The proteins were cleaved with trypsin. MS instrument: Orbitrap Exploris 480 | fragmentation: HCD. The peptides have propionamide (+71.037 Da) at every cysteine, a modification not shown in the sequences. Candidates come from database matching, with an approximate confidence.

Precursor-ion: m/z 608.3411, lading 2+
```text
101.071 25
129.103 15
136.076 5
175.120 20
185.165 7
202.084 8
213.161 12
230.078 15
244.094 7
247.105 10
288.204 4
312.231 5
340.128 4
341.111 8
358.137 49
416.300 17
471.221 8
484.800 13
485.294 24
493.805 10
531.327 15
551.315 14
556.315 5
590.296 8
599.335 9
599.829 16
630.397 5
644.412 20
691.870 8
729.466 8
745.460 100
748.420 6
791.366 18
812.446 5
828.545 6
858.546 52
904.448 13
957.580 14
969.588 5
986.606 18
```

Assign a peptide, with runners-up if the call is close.
NDQITLDKIR (confidence 0.99)

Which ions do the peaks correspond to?
y1 +R (175.120); y2 +I (288.204); y3 +K (416.300); y4 +D (531.327); y5 +L (644.412); y6 +T (745.460); y7 +I (858.546); y8 +Q (986.606); y8^2 (493.805); y9^2 +D (551.315); b2 +ND (230.078); b3 +Q (358.137); b4 +I (471.221); y8-H2O^2 (484.800); y8-NH3^2 (485.294); b3-H2O (340.128); b3-NH3 (341.111); a2 (202.084); parent-H2O^2 (599.335); parent-NH3^2 (599.829); internal DQ (244.094); Imm-Q (101.071)

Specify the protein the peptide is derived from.
Anthranilate synthase, component II (SAMN02745219_02009, A0A1M6HGC2, Desulfofundulus thermosubterraneus), residues 50 to 59.

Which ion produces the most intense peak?
m/z 745.460 represents y6, namely the last 6 residues (TLDKIR), charge 1+.

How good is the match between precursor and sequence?
We calculate m/z 608.3382, so the error is +4.7 ppm.